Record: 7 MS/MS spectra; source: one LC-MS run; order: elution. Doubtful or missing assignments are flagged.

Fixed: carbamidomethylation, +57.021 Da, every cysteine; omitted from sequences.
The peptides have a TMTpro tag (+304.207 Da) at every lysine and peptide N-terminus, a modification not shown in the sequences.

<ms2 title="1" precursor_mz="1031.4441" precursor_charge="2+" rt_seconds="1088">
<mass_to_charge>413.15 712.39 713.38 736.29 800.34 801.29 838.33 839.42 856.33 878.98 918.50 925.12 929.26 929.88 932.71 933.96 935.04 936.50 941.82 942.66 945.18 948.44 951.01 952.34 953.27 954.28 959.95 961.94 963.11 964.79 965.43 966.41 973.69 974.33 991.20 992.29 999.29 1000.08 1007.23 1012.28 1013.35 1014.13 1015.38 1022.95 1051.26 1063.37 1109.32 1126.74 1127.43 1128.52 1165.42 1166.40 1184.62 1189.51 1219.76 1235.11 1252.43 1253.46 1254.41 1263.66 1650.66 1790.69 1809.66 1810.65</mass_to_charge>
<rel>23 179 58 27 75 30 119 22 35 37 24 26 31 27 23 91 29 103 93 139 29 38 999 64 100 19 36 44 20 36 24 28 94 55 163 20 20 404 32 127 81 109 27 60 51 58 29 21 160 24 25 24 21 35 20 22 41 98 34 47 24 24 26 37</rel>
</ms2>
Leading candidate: M(ox)FSNPDNGS(ph)PAMTHR (prob. 0.99)
Precursor error: -1.6 ppm; Bonds covered: 5 of 14; Protein's organism: Mus musculus; Measured neutral mass: 2060.874 Da; Order not fixed by the main ion series: M1-N4, P5-D6, G8-S9, P10-M12, T13-R15
Identified fragments:
mz,ion
413.15,y3
712.39,y6
713.38,y6 M+1
800.34,b4
801.29,b4 M+1
838.33,y8-98
839.42,y8-98 M+1
918.50,y8-18
936.50,y8
952.34,y9-98
1012.28,b6
1013.35,b6 M+1
1252.43,b9-98

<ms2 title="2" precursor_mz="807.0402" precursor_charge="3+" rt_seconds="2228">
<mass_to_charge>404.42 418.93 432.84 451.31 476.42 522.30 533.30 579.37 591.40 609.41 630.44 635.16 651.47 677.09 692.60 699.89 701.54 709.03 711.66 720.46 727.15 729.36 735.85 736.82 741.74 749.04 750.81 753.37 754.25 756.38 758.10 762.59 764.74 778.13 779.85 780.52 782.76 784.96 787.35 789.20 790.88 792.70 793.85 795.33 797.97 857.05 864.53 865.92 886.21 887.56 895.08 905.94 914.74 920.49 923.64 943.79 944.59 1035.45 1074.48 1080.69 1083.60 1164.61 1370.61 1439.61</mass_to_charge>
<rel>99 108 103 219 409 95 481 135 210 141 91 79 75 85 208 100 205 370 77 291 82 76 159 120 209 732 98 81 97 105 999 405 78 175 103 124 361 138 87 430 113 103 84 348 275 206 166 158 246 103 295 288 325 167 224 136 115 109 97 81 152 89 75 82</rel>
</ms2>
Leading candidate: VEPPHSS(ph)HEDLTDDLSTR (prob. 0.70) or VEPPHS(ph)SHEDLTDDLSTR (prob. 0.30)
Protein's organism: Mus musculus; Measured neutral mass: 2418.099 Da
Identified fragments under the best match:
mz,ion
404.42,b1 or y7^2
432.84,b5^2
476.42,y4
533.30,b2
579.37,b8-98^2
591.40,y5
630.44,b3
651.47,y11^2
701.54,b10-98^2
729.36,y13-98^2
749.04,b17^3
750.81,b10^2
758.10,b11-98^2
797.97,y14-98^2 or b11-18^2
864.53,b5
865.92,b13-98^2
905.94,b13-18^2
914.74,b13^2
920.49,y8
923.64,b14-98^2 or a6
943.79,y16^2
1035.45,y9
1164.61,y10
1370.61,y12-98

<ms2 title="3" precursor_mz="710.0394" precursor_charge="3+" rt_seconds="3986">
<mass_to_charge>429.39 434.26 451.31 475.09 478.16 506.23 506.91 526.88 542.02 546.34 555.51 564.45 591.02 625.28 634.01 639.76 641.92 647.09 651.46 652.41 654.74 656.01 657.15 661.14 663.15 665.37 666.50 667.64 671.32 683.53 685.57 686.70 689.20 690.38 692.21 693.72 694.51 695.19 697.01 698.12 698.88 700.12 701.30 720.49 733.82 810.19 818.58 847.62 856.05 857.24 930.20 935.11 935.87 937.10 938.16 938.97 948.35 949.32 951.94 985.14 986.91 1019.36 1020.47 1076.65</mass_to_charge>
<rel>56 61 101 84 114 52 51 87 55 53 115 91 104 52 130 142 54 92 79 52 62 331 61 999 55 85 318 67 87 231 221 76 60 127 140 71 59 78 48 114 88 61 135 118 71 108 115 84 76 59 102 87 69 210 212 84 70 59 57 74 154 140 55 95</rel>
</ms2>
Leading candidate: EWQSLAGPHSS(ph)KL (prob. 0.50) or EWQSLAGPHS(ph)SKL (prob. 0.50)
Protein's organism: Mus musculus; Measured neutral mass: 2127.096 Da
Identified fragments under the best match:
mz,ion
429.39,y5-98^2
434.26,b1
526.88,y6^2
542.02,y8-98^2
555.51,y7^2
564.45,y2
591.02,y8^2
641.92,y10-98^2
656.01,b9^2
666.50,b12^3
720.49,y4-98 or a3
733.82,b11-98^2
818.58,y4
1076.65,b7

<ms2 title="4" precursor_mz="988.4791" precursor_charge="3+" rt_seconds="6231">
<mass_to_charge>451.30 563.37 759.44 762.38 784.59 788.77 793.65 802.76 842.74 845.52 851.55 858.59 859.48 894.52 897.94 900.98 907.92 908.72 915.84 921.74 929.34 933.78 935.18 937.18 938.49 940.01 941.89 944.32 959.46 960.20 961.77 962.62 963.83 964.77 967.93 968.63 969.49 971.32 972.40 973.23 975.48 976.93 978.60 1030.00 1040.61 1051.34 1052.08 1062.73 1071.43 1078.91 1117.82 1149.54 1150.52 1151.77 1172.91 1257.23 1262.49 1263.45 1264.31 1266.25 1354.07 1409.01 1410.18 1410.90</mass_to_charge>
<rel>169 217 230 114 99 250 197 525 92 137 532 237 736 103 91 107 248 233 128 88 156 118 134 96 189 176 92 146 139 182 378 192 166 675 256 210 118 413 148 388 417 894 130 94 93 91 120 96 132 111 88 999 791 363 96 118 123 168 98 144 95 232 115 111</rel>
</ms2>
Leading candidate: EEPVLT(ph)PIDEGHLPMINQDEFR (prob. 0.99)
Precursor error: +1.6 ppm; Bonds covered: 7 of 21; Protein's organism: Mus musculus; Measured neutral mass: 2962.415 Da; Order not fixed by the main ion series: E1-E2, P3-V4, L5-D9, E10-H12, P14-I16, N17-D19, E20-R22
Identified fragments:
mz,ion
451.30,y3
563.37,b2
759.44,b4
793.65,y13^2
802.76,b12-98^2
851.55,b12^2
973.23,b15-98^2
1078.91,b16^2
1149.54,y9
1262.49,y10

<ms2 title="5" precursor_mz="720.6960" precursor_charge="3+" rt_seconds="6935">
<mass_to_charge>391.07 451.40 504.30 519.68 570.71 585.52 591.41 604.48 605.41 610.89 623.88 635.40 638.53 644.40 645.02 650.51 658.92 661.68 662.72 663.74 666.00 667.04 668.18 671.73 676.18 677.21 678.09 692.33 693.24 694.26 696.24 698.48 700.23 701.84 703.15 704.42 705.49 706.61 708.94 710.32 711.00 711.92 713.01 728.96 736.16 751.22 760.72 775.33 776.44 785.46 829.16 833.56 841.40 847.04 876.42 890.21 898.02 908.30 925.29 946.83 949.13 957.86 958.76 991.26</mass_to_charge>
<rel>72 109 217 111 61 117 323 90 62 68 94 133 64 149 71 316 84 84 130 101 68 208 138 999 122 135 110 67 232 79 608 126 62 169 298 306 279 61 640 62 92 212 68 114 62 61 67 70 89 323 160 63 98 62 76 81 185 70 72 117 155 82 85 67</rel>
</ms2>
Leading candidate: SIS(ph)PSSLLDTAISEEAR (prob. 0.65) or SISPSS(ph)LLDTAISEEAR (prob. 0.20) or SISPS(ph)SLLDTAISEEAR (prob. 0.10)
Protein's organism: Mus musculus; Measured neutral mass: 2159.066 Da
Identified fragments under the best match:
mz,ion
504.30,y4
585.52,b8^2
591.41,y5
696.24,y13^2
704.42,y6
728.96,b11^2
775.33,y7
785.46,b12^2
829.16,b13^2
949.13,b15-18^2

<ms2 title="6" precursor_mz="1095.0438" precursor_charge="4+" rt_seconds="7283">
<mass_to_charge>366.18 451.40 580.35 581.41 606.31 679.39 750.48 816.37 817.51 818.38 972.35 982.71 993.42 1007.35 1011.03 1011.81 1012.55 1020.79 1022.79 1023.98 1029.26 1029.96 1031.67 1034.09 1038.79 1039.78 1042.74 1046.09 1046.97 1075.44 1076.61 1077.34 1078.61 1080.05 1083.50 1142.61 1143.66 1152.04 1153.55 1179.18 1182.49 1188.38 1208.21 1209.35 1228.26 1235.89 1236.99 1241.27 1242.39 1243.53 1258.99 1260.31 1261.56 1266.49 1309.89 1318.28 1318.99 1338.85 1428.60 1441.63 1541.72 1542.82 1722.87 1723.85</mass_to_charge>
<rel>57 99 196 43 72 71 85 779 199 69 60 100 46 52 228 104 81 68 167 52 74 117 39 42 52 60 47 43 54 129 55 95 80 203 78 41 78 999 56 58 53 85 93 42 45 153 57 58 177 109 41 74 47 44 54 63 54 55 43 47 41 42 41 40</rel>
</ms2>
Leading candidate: EATPLPPPENSSS(ph)PSSLPALGPLWTTNEEGGEAVEK (prob. 0.45) or EATPLPPPENS(ph)SSPSSLPALGPLWTTNEEGGEAVEK (prob. 0.10) or EATPLPPPENSS(ph)SPSSLPALGPLWTTNEEGGEAVEK (prob. 0.10) or EATPLPPPENSSSPSS(ph)LPALGPLWTTNEEGGEAVEK (prob. 0.10) or none of these (prob. 0.25)
Measured neutral mass: 4376.146 Da
Identified fragments under the best match:
mz,ion
451.40,y1
580.35,y2
581.41,y2 M+1
606.31,b3
679.39,y3
750.48,y4
816.37,b5
817.51,b5 M+1
982.71,y15^2 or a7
993.42,y7
1011.03,y16^2
1142.61,y19-18^2
1152.04,y19^2
1179.18,b20^2
1208.21,y20^2

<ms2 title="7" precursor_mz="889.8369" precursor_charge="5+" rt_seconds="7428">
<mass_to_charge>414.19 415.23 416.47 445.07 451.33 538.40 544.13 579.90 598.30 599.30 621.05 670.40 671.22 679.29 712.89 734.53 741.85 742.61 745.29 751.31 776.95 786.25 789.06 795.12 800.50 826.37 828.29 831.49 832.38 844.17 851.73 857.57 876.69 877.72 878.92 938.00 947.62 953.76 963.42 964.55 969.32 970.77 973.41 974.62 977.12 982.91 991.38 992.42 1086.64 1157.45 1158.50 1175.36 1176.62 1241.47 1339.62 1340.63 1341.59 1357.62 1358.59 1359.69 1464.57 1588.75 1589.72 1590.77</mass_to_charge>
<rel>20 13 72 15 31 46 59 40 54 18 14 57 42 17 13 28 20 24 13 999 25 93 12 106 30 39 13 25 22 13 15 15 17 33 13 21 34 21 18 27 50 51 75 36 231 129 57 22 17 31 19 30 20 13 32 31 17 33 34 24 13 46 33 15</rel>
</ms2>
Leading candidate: TS(ph)PSSFPSPSTQPPGPSWTATFDTVPMDAPTGPPVSK (prob. 0.70) or TSPS(ph)SFPSPSTQPPGPSWTATFDTVPMDAPTGPPVSK (prob. 0.10) or T(ph)SPSSFPSPSTQPPGPSWTATFDTVPMDAPTGPPVSK (prob. 0.05) or none of these (prob. 0.15)
Protein's organism: Mus musculus; Measured neutral mass: 4444.148 Da
Identified fragments under the best match:
mz,ion
416.47,y5^2
451.33,y1
538.40,y2
670.40,b3
734.53,y4
751.31,y12^2
795.12,b12^2
800.50,y13^2
826.37,b5-18
831.49,y5
973.41,b6-18
991.38,b6
992.42,b6 M+1
1175.36,b8
1588.75,b12
1589.72,b12 M+1

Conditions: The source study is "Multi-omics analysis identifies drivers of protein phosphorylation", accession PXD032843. organism=Mus musculus. Conditions of this sample: strain: Collaborative Cross strains (mixed in multiplex); material: kidney; treatment: fasted 6 hours; extract: Fe-NTA phosphopeptide enrichment; multiplexed samples: male and female mice of 58 Collaborative Cross strains plus pooled reference. Proteins were digested with trypsin. Fragmentation used: CID. The fragment scans are low resolution (about ±0.5 m/z).